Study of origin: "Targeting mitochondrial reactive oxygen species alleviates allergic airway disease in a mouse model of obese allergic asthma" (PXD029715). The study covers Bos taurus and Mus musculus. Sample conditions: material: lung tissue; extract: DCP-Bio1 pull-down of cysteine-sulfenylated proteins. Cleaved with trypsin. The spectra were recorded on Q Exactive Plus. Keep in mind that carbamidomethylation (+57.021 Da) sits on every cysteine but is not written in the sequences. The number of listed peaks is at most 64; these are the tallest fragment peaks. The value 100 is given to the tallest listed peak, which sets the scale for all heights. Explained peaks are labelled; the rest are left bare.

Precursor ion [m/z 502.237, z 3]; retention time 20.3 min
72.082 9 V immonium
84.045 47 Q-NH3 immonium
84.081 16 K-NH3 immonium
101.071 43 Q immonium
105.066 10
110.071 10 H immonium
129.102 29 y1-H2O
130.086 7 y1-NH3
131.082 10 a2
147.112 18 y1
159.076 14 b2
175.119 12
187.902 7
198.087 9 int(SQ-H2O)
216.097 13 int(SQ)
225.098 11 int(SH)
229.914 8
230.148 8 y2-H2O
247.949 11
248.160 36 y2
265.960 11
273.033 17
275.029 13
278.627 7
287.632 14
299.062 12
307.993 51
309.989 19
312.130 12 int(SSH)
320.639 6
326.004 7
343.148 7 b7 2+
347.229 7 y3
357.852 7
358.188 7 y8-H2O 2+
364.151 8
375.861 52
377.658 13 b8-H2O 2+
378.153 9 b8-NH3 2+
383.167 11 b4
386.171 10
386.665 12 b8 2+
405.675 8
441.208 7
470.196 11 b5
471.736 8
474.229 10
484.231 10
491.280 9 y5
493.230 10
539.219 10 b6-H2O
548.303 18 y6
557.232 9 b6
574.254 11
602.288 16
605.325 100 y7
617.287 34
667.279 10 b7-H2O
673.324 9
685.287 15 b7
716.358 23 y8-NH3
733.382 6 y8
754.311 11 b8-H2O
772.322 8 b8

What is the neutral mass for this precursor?
Computed: 1503.689 Da. Method: (m/z − 1.00728) × 3.

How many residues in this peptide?
16 residues long.

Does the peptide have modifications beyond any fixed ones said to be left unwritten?
Negative.

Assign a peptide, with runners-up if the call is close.
ASSHSSQSQGGGSVTK
P(correct): 0.99
Other candidates: none close

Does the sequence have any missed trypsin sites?
It has none.